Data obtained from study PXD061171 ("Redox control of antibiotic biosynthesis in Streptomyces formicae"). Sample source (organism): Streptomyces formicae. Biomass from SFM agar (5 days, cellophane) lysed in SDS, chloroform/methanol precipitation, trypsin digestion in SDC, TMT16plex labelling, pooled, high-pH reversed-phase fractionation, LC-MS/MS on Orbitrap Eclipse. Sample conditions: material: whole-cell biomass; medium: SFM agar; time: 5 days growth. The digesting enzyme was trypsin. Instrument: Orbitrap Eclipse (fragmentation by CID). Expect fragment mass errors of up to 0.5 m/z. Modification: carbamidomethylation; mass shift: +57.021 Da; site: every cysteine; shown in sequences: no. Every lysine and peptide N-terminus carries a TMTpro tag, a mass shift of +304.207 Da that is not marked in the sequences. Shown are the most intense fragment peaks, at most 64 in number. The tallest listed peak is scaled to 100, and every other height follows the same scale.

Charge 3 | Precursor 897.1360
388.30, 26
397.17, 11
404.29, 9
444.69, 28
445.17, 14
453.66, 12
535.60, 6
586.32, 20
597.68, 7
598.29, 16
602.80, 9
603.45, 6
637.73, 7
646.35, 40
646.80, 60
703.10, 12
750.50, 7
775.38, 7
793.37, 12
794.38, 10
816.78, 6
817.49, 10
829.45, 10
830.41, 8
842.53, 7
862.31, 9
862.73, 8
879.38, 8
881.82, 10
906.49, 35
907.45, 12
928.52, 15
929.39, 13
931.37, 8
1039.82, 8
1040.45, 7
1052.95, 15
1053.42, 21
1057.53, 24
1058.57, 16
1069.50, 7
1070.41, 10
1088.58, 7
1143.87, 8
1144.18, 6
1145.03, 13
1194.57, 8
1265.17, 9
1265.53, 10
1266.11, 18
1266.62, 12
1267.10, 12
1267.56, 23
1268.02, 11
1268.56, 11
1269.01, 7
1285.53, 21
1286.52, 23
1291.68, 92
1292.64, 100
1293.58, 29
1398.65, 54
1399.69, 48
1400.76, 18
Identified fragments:
y5 586.32
y7 +QD 829.45
y8 +V 928.52
y9 +E 1057.53
y10 +H 1194.57
y10++ 598.29
y11 +P 1291.68
y11++ 646.80
y12++ +I 703.10
y19++ 1143.87
b1 +V 404.29
b4 +CQT 793.37
b5 +L 906.49
b6 +Y 1069.50
b8 +SE 1285.53
b9 +I 1398.65
b11++ +PH 816.78
b12++ +E 881.82
b13++ +V 931.37
b15++ +QD 1052.95
b17++ +AL 1145.03
y9-NH3 1040.45
b4-H2O 775.38
b8-H2O 1267.56
b5 M+1 907.45
y9 M+1 1058.57
b9 M+1 1399.69
Hits:
1) VCQTLYSEIPHEVQDALVQR: very high, 99%
PTMs: only the fixed ones | Molecular formula: C111[13C]7H190N30[15N]2O37S | Theoretical neutral mass: 2688.3866 Da | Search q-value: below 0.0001 | Protein's organism: Streptomyces formicae | Observed mass: 2688.386 Da | Order taken from the database: C2-T4, S7-E8, Q14-D15, A16-L17, V18-R20